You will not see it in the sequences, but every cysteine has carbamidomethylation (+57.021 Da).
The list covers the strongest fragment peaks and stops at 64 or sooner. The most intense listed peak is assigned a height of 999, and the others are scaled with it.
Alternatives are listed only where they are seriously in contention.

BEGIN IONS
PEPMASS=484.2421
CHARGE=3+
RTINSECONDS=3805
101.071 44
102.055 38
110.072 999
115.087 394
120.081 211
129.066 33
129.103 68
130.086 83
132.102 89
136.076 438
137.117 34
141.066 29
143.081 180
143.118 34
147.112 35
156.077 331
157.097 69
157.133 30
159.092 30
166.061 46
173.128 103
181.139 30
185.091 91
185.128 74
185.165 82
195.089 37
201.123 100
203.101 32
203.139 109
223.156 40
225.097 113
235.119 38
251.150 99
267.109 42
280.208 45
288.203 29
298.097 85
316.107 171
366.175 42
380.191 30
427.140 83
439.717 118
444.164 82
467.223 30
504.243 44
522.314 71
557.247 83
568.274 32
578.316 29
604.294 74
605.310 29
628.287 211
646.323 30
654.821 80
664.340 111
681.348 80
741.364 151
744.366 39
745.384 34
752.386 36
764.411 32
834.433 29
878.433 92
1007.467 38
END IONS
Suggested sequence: AATTVEHLAIQCH (99%)
Formula: C61H99N19O20S
Intensity explained: 66%
Organism: Homo sapiens
Marked peaks: 101.07 (Imm-Q) | 102.06 (Imm-E) | 110.07 (Imm-H) | 115.09 (a2) | 143.08 (b2) | 156.08 (y1) | 157.13 (int. LA-CO) | 173.13 (int. TV-CO) | 185.09 (int. TT-H2O) | 185.13 (int. LA) | 201.12 (int. TV) | 203.10 (int. TT) | 223.16 (int. HL-CO) | 251.15 (int. HL) | 267.11 (int. EH) | 298.10 (y2-H2O) | 316.11 (y2) | 366.18 (int. VEH) | 380.19 (int. EHL) | 427.14 (y3-NH3) | 439.72 (y7++) | 444.16 (y3) | 467.22 (int. TVEH) | 504.24 (y8++) | 557.25 (y4) | 604.29 (y10++) | 628.29 (y5) | 654.82 (y11++) | 681.35 (y12-H2O++) | 741.36 (y6) | 878.43 (y7) | 1007.47 (y8)

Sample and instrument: Organism(s): Homo sapiens. The sample: material: cultured cells; method: SILAC triplex (light, medium, heavy), Q Exactive HCD DDA; mixed cell types: embryonic stem cells, embryonic stem cell-derived MSC, bone marrow-derived MSC; extract: chromatin-bound protein fraction; fraction: 8. How were the ions fragmented? By HCD.